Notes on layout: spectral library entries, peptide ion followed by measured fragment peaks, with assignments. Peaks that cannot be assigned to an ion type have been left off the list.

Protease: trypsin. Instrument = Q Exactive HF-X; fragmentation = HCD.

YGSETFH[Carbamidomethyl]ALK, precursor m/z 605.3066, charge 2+
110.073 109 Imm-H
129.104 446 y(1)-H2O
130.087 196 y(1)-NH3
136.077 999 Imm-Y
147.115 386 y(1)
193.100 277 a(2)
221.095 291 b(2)
260.198 68 y(2)
308.128 101 b(3)
331.238 91 y(3)
486.259 95 y(8)-H2O²⁺
495.266 159 y(8)²⁺
523.774 245 y(9)²⁺
525.322 156 y(4)
596.300 131 precursor-H2O²⁺
672.398 103 y(5)
773.445 188 y(6)
902.486 112 y(7)
989.517 211 y(8)
1046.538 268 y(9)
Probability correct: 90%

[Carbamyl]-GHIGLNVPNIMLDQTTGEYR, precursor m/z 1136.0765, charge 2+
110.073 89 Imm-H
175.121 132 y(1)
210.101 79 a(2)
238.096 723 b(2)
323.187 127 a(3)
338.187 128 y(2)
351.182 422 b(3)
408.204 322 b(4)
521.289 265 b(5)
635.334 527 b(6)
717.381 132 b(7)-NH3
734.404 693 b(7)
854.412 184 y(7)
969.437 85 y(8)
1058.581 65 b(10)
1082.521 86 y(9)
1086.056 99 y(19)²⁺
1086.565 153 y(19)²⁺ isotope
1127.068 73 precursor-H2O²⁺
1127.574 302 precursor-NH3²⁺
1213.567 155 y(10)
1326.643 60 y(11)
1537.753 999 y(13)
1636.812 165 y(14)
1750.857 161 y(15)
1920.985 154 y(17)
Probability correct: 90%